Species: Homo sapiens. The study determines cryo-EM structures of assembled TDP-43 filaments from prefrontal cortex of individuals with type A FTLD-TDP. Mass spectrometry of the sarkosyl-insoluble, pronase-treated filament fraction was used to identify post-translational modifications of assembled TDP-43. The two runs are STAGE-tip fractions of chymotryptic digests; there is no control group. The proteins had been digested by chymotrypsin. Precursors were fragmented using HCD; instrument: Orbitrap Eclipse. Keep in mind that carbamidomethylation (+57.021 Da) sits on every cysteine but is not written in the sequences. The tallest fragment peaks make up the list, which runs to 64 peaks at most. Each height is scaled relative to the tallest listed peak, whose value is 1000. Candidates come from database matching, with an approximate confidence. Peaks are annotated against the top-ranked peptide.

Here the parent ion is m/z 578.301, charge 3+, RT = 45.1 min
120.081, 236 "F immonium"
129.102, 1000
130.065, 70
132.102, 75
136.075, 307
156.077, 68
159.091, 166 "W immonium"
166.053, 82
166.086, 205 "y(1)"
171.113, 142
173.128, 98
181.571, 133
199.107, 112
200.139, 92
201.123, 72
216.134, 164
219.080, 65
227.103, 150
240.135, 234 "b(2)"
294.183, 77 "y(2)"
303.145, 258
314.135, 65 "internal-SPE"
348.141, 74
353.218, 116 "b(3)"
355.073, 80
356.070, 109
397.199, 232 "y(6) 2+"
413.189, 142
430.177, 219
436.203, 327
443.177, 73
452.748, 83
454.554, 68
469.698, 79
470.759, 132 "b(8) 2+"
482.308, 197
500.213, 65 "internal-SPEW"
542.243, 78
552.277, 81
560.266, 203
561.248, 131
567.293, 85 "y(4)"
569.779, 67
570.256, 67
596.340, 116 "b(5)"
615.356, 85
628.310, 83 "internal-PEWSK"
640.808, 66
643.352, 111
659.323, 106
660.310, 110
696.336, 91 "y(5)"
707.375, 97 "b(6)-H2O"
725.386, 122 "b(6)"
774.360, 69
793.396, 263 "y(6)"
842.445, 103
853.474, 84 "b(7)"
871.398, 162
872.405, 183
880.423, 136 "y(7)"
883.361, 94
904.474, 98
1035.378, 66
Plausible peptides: {"(-17.03)-QKIKDEKSPEWSKF": 0.99}
Chemical formula: C80H121N19O24
Calculated mass: 1731.8832 Da
Cleavages seen: 10 of 13
Protein: Cytoskeleton-associated protein 5 (CKAP5, Q14008)
Protein positions: 36-49
Neutral mass: 1731.881 Da
Residues the ladder does not order: Q1-K2, K4-D5, W11-S12